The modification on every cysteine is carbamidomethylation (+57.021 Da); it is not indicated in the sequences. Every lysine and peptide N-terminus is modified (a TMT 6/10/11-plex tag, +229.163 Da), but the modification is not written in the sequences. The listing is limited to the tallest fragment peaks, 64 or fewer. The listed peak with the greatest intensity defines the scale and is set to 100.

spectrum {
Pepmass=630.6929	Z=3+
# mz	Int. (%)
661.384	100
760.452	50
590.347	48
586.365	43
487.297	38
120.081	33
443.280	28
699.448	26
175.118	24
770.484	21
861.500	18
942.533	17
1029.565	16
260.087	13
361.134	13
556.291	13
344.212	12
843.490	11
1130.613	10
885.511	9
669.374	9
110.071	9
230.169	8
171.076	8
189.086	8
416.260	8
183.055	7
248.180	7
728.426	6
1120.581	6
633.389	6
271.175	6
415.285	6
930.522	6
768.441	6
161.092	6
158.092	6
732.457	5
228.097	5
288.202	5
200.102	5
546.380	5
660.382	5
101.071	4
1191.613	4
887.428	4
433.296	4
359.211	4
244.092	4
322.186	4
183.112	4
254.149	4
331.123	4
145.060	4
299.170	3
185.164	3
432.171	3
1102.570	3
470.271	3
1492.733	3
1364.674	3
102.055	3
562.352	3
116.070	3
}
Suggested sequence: NVFAVTSGDALVAQLR
ID confidence: 99%
Not ruled out: none in contention
Modifications: only the fixed ones | Monoisotopic mass: 1889.0574 Da | Matched intensity: 85% | Backbone bonds with an ion: 15 of 15 | From protein: Uncharacterized protein (NEMVEDRAFT_v1g207295, A7S5X4) | Organism: Nematostella vectensis | Precursor neutral mass: 1889.057 Da
Identified fragments: [(661.38, "b4+"), (760.45, "b5+"), (590.35, "b3+"), (586.37, "y5+"), (487.30, "y4+"), (120.08, "immonium F"), (443.28, "b2+"), (699.45, "y6+"), (175.12, "y1+"), (770.48, "y7+"), (861.50, "b6+"), (942.53, "y9+"), (1029.57, "y10+"), (260.09, "internal-SGD"), (361.13, "internal-TSGD"), (344.21, "b1+"), (843.49, "b6-H2O+"), (1130.61, "y11+"), (885.51, "y8+"), (230.17, "cleaved tag"), (171.08, "internal-TS-H2O"), (189.09, "internal-TS"), (416.26, "y3+"), (1120.58, "b9+"), (633.39, "a4+"), (271.18, "y2-NH3+"), (415.29, "a2+"), (930.52, "b7-H2O+"), (161.09, "internal-TS-CO"), (158.09, "y1-NH3+"), (732.46, "a5+"), (288.20, "y2+"), (200.10, "internal-AQ"), (101.07, "immonium Q"), (1191.61, "b10+"), (244.09, "internal-GDA"), (331.12, "internal-SGDA"), (145.06, "internal-SG"), (299.17, "internal-VAQ"), (1102.57, "b9-H2O+"), (470.27, "y4-NH3+"), (562.35, "a3+")]

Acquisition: The sample comes from Nematostella vectensis. The sample: material: decellularized mesoglea (extracellular matrix). Proteins were subjected to digestion with trypsin. Mass spectrometer: Q Exactive.